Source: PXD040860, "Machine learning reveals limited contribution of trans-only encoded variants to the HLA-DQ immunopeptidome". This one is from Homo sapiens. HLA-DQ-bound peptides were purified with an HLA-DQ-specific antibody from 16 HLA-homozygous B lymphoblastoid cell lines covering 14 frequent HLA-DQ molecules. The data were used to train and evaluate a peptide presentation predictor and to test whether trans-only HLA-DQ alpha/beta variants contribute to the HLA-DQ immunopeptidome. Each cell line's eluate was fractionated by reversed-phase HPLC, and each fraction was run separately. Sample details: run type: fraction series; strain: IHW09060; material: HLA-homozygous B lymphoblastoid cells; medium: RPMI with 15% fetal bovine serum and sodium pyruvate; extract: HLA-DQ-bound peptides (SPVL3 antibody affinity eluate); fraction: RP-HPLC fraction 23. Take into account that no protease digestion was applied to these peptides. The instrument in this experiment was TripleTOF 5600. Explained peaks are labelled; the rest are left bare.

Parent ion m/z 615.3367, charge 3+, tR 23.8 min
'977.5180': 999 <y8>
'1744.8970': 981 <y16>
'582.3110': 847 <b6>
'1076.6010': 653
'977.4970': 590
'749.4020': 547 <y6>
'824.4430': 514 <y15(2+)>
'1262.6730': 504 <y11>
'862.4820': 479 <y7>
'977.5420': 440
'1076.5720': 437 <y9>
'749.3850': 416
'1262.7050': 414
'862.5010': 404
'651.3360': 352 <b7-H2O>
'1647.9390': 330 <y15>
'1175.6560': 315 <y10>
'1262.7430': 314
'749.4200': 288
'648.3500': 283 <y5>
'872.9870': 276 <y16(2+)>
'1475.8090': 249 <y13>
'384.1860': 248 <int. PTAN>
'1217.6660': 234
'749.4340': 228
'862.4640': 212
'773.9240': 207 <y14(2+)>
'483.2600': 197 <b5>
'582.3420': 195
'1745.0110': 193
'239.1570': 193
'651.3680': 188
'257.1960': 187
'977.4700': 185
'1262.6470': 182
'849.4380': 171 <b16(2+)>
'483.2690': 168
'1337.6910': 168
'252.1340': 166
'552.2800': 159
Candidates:
1) VPTANVSVVDLTCRLEK [0.99]
Monoisotopic mass: 1842.9873 Da; Error: +0.5 ppm; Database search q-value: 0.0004; Observed mass: 1842.988 Da